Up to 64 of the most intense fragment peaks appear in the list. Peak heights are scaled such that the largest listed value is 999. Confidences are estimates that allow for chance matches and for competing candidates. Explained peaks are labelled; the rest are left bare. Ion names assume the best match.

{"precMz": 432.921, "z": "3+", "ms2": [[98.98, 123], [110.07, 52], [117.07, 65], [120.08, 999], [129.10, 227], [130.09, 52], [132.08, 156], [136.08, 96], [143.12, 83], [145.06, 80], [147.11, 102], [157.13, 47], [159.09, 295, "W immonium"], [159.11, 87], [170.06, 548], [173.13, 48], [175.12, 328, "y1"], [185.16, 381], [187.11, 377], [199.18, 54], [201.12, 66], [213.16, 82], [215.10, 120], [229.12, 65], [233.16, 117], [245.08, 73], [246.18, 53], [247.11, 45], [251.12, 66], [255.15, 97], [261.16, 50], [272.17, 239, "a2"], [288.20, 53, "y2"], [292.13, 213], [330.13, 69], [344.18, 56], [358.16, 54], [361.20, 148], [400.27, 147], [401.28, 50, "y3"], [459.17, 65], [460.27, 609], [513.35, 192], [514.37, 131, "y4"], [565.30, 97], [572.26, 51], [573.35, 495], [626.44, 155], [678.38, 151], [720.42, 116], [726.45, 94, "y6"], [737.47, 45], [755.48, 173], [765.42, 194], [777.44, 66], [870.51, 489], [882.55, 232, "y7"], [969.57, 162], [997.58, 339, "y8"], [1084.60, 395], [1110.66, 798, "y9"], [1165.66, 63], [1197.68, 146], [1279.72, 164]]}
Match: WIDRPDLLIR
Est. probability: 0.99
Alternatives: nothing close
Molecular formula: C60H97N17O15
Theoretical neutral mass: 1295.7350 Da
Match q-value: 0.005
Protein: L-fucose kinase (NEMVEDRAFT_v1g168454, A7SAS0)
Neutral mass: 1295.741 Da

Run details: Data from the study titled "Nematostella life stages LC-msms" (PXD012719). Species: Nematostella vectensis. Proteolysis was carried out with trypsin. The data come from Q Exactive. Processing: isotope clusters collapsed and converted to charge 1; other peaks left as measured.